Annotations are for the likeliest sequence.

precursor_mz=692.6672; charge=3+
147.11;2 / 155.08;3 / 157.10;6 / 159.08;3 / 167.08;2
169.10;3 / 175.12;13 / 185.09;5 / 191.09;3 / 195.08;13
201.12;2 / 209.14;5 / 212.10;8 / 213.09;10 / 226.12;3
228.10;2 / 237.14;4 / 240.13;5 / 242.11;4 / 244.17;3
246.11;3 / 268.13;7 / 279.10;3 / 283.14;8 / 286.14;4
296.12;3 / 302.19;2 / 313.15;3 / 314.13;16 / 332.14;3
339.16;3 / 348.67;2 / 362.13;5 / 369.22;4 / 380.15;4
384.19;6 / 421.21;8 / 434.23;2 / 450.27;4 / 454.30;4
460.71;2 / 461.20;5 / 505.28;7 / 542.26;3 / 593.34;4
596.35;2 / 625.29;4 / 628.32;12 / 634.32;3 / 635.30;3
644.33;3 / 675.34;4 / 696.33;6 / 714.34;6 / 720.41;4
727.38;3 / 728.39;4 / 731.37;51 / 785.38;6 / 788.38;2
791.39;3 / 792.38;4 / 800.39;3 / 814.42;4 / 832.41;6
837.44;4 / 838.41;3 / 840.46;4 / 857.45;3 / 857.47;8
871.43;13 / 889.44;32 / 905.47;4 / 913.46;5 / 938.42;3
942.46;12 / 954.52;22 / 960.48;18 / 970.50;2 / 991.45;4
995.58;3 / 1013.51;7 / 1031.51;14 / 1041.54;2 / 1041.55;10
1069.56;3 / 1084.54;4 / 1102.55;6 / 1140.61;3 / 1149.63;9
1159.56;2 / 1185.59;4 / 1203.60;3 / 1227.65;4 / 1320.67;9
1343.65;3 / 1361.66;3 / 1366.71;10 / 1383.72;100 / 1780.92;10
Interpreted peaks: 175.12 -> y1, 505.28 -> y5, 634.32 -> y6, 731.37 -> y7, 832.41 -> y8, 889.44 -> y9, 960.48 -> y10, 1031.51 -> y11, 1102.55 -> y12, 1203.60 -> y13, 1361.66 -> y15, 332.14 -> b3, 714.34 -> y7-NH3, 814.42 -> y8-H2O, 871.43 -> y9-H2O, 942.46 -> y10-H2O, 1013.51 -> y11-H2O, 1084.54 -> y12-H2O, 1185.59 -> y13-H2O, 1343.65 -> y15-H2O, 213.09 -> b2-H2O, 314.13 -> b3-H2O, 283.14 -> PNA internal, 313.15 -> TPN internal, 384.19 -> TPNA internal, 542.26 -> PNATSA internal
Sequence: [+42.0106]-STTPNATSATAAAGTPETGTAR 99%
Theoretical neutral mass: 2074.9767 Da
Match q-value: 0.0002
Protein: Pyridoxal 5'-phosphate synthase subunit PdxS (pdxS, A0ABY3ZAM8)
Species: Streptomyces rimosus
Observed mass: 2074.980 Da
Residues the ladder does not order: S1-T3, P4-T7, S8-A9, T18-A21

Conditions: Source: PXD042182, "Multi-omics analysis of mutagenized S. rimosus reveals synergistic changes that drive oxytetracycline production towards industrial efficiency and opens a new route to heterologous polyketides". The sample is from Streptomyces rimosus subsp. rimosus. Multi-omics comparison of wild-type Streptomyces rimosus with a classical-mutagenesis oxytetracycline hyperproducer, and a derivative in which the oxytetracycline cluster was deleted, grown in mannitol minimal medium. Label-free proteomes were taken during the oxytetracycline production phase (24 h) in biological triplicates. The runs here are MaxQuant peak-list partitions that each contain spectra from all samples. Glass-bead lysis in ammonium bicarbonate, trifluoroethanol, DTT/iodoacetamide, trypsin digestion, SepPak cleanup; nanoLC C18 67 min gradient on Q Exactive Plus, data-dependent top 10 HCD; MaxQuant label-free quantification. Recorded for this sample: material: cells. Peptides were generated by digestion with trypsin. Fragments with a clear isotope pattern were recalculated as singly charged ions.